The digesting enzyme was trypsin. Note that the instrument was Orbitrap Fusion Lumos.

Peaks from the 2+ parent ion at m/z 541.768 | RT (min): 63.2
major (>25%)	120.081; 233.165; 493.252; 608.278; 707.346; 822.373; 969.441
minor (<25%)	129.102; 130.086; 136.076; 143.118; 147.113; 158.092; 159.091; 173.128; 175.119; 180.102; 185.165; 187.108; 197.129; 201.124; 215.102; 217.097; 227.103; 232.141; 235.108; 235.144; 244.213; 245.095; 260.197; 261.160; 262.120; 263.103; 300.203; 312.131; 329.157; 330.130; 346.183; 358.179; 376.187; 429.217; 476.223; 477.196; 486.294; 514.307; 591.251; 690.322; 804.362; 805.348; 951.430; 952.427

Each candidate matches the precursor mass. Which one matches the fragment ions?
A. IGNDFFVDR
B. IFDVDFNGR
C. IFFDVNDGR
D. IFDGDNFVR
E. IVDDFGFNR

The answer is B.

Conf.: secure, 99%
Labelled peaks: 822.373 y7 | 120.081 imm F | 233.165 a2 | 969.441 y8 | 707.346 y6 | 493.252 y4 | 608.278 y5 | 376.187 b3 | 261.160 b2 | 263.103 FD internal | 175.119 y1 | 235.108 FD-CO internal | 187.108 DV-CO internal | 805.348 y7-NH3 | 358.179 b3-H2O | 329.157 y3-NH3 | 346.183 y3 | 232.141 y2 | 591.251 y5-NH3 | 804.362 y7-H2O | 330.130 DVD internal | 476.223 y4-NH3 | 215.102 DV internal | 158.092 y1-NH3 | 952.427 y8-H2O 13C | 951.430 y8-H2O | 477.196 FDVD internal | 262.120 FN internal | 690.322 y6-NH3